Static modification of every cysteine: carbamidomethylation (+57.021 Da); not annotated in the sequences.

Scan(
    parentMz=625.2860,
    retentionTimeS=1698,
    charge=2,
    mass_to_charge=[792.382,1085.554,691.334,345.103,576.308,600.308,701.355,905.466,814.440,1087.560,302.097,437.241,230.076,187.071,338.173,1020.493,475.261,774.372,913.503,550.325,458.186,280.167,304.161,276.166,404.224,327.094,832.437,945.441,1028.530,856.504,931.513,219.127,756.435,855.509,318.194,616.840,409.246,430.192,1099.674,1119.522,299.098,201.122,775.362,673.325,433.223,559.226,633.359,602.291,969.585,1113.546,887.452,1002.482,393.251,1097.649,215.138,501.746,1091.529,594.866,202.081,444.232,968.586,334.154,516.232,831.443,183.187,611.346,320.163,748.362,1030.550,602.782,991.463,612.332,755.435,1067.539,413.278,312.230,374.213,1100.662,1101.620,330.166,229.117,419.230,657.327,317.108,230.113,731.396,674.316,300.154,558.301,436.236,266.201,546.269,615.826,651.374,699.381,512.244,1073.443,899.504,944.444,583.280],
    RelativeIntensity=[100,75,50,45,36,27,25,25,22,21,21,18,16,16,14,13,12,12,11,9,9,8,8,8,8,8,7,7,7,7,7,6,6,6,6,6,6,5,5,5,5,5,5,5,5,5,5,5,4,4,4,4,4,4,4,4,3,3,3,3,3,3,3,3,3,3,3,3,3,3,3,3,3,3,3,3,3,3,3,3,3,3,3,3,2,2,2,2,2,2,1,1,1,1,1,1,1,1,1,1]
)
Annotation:
mz,ion
276.17,y2+
404.22,y3+
475.26,y4+
576.31,y5+
691.33,y6+
792.38,y7+
905.47,y8+
1020.49,y9+
1091.53,y10+
546.27,y10++
230.08,b2+
345.10,b3+
458.19,b4+
558.30,y5-H2O+
673.33,y6-H2O+
774.37,y7-H2O+
775.36,y7-NH3+
887.45,y8-H2O+
444.23,y8-H2O++
1002.48,y9-H2O+
501.75,y9-H2O++
327.09,b3-H2O+
202.08,a2+
317.11,a3+
430.19,a4+
187.07,internal AD
201.12,internal DL-CO
215.14,internal LT
229.12,internal DL
230.11,internal QT
300.15,internal ADL
330.17,internal DLT
Rank 1: (carb)-DADLTDTAQTR (0.99)
Modified residues: carbamylation on the N-terminus
Molecular formula: C48H80N16O23
Theoretical neutral mass: 1248.5582 Da
Precursor error: -0.6 ppm
Backbone bonds with an ion: 9 of 10
Measured neutral mass: 1248.557 Da

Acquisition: Sample: Homo sapiens. Recorded for this sample: strain: BT-474; material: cultured breast cancer cells; extract: full proteome, hydrophilic strong anion exchange fractionation; fraction: 12. The peptides result from digestion with trypsin. Ions fragmented via HCD.